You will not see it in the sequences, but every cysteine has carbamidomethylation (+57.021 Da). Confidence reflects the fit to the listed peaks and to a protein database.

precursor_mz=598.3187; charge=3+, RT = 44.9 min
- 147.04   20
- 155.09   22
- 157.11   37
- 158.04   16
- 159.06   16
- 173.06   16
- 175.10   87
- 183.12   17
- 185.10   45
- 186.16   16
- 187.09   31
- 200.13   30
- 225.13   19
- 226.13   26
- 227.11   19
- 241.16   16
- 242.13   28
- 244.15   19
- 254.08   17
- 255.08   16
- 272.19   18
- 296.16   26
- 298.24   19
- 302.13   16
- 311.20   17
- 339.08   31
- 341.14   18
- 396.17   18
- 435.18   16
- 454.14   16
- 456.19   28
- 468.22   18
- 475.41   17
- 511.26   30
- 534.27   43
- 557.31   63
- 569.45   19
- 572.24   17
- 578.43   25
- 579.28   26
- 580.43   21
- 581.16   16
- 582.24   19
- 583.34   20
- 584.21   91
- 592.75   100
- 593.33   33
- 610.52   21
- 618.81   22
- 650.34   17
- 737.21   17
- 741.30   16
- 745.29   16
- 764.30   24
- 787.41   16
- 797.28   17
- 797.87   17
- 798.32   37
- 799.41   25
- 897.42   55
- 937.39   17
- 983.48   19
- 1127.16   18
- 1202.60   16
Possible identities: {"(+43.01)-RIGHTVEREDTPAIR": 0.80}
Assigned peaks:
175.10: y1
557.31: y5
157.11: y1-H2O or b2 2+
593.33: y10 2+
200.13: b1
456.19: y4
296.16: b2-NH3
618.81: b10 2+
341.14: y3-H2O
396.17: y10 3+
797.87: y14 2+
254.08: b4 2+
475.41: y12 3+
741.30: y13 2+

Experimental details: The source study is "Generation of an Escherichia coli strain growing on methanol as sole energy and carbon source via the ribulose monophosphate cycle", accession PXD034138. The sample under study is from Escherichia coli. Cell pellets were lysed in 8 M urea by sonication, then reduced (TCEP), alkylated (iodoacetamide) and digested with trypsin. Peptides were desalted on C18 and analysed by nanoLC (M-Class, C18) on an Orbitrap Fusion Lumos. The sample: material: cells. Protease used: trypsin. The peptides were measured on Orbitrap Fusion Lumos. MS2 resolution: low (0.5 m/z tolerance).